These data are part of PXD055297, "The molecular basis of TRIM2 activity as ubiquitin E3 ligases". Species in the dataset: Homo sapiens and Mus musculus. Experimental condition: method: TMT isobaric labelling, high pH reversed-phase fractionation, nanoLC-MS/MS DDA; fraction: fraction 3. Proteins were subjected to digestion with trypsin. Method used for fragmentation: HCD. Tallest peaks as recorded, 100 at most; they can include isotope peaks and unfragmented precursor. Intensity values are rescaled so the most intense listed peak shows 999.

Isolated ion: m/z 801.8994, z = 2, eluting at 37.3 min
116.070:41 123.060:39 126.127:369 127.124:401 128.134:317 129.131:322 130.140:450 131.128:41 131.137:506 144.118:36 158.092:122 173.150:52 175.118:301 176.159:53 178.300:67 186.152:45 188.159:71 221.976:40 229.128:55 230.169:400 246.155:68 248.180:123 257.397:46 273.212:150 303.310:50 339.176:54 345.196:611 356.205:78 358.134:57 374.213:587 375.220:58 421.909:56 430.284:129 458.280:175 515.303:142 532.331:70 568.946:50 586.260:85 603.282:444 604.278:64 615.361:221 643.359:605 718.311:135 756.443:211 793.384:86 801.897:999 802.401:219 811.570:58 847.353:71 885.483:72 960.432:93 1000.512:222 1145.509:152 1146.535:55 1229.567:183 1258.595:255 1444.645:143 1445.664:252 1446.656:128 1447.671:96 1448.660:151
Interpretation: [+229.1629]-DLGQIEDNDQAR (confidence 99%)
Molecular formula: C62[13C]4H108N19[15N]O26; Calculated mass: 1601.7848 Da; Backbone bonds with an ion: 10 of 11; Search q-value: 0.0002; Residues the ladder does not order: N8-D9
Fragment matches: 801.897 (p++) | 345.196 (b1) | 643.359 (b4) | 374.213 (y3) | 131.137 (reporter) | 130.140 (reporter) | 603.282 (y5) | 127.124 (reporter) | 230.169 (whole tag) | 126.127 (reporter) | 129.131 (reporter) | 128.134 (reporter) | 175.118 (y1) | 1258.595 (y11) | 1000.512 (b7) | 615.361 (a4) | 802.401 (p++ isotope) | 756.443 (b5) | 1229.567 (b9) | 458.280 (b2) | 1145.509 (y10) | 515.303 (b3) | 718.311 (y6) | 430.284 (a2) | 158.092 (y1-NH3) | 960.432 (y8) | 793.384 (p-NH3++) | 586.260 (y5-NH3) | 356.205 (y3-H2O) | 885.483 (b6) | 847.353 (y7) | 246.155 (y2) | 358.134 (NDQ internal) | 229.128 (y2-NH3)